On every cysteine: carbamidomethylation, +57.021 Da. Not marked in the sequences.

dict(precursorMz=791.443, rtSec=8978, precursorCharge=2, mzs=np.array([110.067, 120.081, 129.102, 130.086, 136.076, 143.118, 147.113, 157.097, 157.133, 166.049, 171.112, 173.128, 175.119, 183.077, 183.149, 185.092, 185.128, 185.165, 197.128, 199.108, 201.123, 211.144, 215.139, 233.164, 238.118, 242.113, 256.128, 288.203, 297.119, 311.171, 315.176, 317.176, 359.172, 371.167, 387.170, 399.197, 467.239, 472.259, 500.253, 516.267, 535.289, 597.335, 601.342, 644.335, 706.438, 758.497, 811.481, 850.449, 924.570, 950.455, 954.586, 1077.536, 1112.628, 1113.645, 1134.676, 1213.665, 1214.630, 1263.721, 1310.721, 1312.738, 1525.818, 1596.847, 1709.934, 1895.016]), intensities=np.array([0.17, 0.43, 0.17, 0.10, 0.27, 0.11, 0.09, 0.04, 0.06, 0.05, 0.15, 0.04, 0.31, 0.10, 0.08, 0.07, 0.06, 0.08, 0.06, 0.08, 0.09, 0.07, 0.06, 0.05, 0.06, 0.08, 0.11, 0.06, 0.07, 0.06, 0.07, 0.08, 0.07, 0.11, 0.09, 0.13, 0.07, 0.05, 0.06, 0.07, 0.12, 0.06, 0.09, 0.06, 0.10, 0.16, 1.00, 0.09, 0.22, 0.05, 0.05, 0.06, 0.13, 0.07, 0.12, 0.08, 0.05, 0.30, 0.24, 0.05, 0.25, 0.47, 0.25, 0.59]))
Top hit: GLTPTGMLPLGALAGGR (prob. 0.99)
Modifications: none; Backbone bonds with an ion: 8 of 16; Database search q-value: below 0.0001; Precursor neutral mass: 1580.871 Da
Fragment ions: 811.481 y9+, 175.119 y1+, 1310.721 y14+, 924.570 y10+, 171.112 b2+, 1112.628 y12+, 256.128 internal-PTG, 143.118 a2+, 850.449 b9-H2O+, 387.170 internal-PTGM, 601.342 y7+, 1213.665 y13+, 238.118 internal-PTG-H2O, 500.253 internal-PTGML

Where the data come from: The sample material stems from Schistosoma mansoni. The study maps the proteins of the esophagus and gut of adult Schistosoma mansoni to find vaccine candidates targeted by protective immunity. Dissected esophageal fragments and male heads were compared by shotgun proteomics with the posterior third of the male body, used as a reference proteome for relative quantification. The proteins were cleaved with trypsin.